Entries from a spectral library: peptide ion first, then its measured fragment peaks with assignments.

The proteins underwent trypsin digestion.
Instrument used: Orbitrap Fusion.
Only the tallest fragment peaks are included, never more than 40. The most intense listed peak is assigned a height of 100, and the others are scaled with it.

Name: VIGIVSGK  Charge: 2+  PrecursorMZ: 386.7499
86.096(59) "L/I immonium"
120.081(2)
129.102(10) "y1-H2O"
130.086(2) "y1-NH3"
136.075(2)
143.118(5) "internal IG-CO"
147.113(6) "y1"
171.113(7) "internal IG"
173.450(3)
175.119(6)
183.076(2)
185.165(100) "a2"
186.123(4) "y2-H2O"
187.107(5) "y2-NH3"
199.180(5)
200.103(4)
204.134(15) "y2"
213.160(16) "b2"
225.160(2)
226.118(1)
270.181(13) "b3"
273.156(4) "y3-H2O"
283.143(2)
284.197(2) "internal IGI"
291.166(48) "y3"
297.156(3)
315.166(2)
355.271(2)
357.214(4) "internal GIVS"
372.223(3) "y4-H2O"
390.235(25) "y4"
414.236(2)
421.252(2)
503.321(5) "y5"
542.330(2) "y6-H2O"
560.341(89) "y6"
617.371(2)
673.424(13) "y7"
730.456(3)
731.460(3)
Confidence in the match: confident, 99%

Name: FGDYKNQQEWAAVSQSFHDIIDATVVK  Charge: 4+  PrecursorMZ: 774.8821
159.091(44) "W immonium"
205.097(11) "b2"
246.181(22) "y2"
249.158(14)
320.124(22) "b3"
435.708(11)
455.189(8)
491.723(10)
517.335(20) "y5"
547.233(9) "b9-NH3^2"
555.745(19) "b9^2"
611.286(11) "b5"
628.301(9)
632.365(9) "y6"
634.787(14)
648.790(20) "b10^2"
672.864(10) "y12^2"
684.303(25) "b11^2"
700.399(13)
771.395(9) "y14-H2O^2"
780.406(55) "y14^2"
780.908(67) "y14^2 iso1"
829.940(47) "y15^2"
844.677(14)
844.923(12)
853.382(14) "b7"
865.459(85) "y16^2"
865.960(100) "y16^2 iso1"
900.978(89) "y17^2"
926.464(12) "y24^3"
959.471(11)
973.546(20) "y9"
981.445(20) "b8"
984.153(22)
994.015(38) "y18^2"
994.517(56) "y18^2 iso1"
1058.535(20) "y19^2"
1093.459(10) "b9-NH3"
1110.490(33) "b9"
1344.724(10) "y12"
Confidence in the match: confident, 99%

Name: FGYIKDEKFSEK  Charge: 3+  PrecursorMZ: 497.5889
129.102(59) "y1-H2O"
136.075(35) "Y immonium"
146.045(11)
147.113(14) "y1"
159.076(37)
175.119(12)
177.102(11) "a2"
187.071(16)
205.097(13) "b2"
217.082(40) "internal SE"
363.188(11) "y3"
368.161(10) "b3"
375.195(30) "y6-H2O^2"
384.200(12) "y6^2"
390.246(11)
426.546(15)
448.251(13)
505.761(22) "y8^2"
507.790(13)
510.256(20) "y4"
523.773(11)
536.792(11)
537.294(11)
562.303(25) "y9^2"
565.804(11)
576.346(16)
622.817(32)
623.318(33)
634.350(15)
643.834(31) "y10^2"
651.820(27)
652.320(30)
663.337(10) "y11-H2O^2"
672.345(100) "y11^2"
723.413(28)
724.387(21)
781.418(24)
823.393(19)
882.417(22) "y7"
1010.510(20) "y8"
Confidence in the match: confident, 99%

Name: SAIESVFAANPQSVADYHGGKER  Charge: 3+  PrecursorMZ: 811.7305
159.076(7) "b2"
173.423(22)
175.118(7) "y1"
226.119(8) "internal PQ"
243.133(10) "internal IE"
272.161(17) "b3"
327.165(10)
401.201(8) "b4"
440.249(11)
452.211(7)
470.227(10) "b5-H2O"
546.301(12) "y5"
569.291(12) "b6-H2O"
683.355(13) "y6"
713.839(8) "y13-NH3^2"
722.353(58) "y13^2"
754.135(6)
758.893(7)
759.386(7)
770.381(8)
771.364(7)
775.741(13)
776.072(30)
779.375(37) "y14^2"
814.892(45) "y15^2"
846.419(27) "y7"
850.411(40) "y16^2"
915.434(16) "y17-NH3^2"
923.945(100) "y17^2"
973.480(19) "y18^2"
1008.485(15) "y19-NH3^2"
1016.994(53) "y19^2"
1032.485(26) "y9"
1072.504(9) "y20-H2O^2"
1081.515(29) "y20^2"
1111.476(10)
1131.561(9) "y10"
1218.586(13) "y11"
1219.564(7)
1443.695(23) "y13"
Confidence in the match: confident, 99%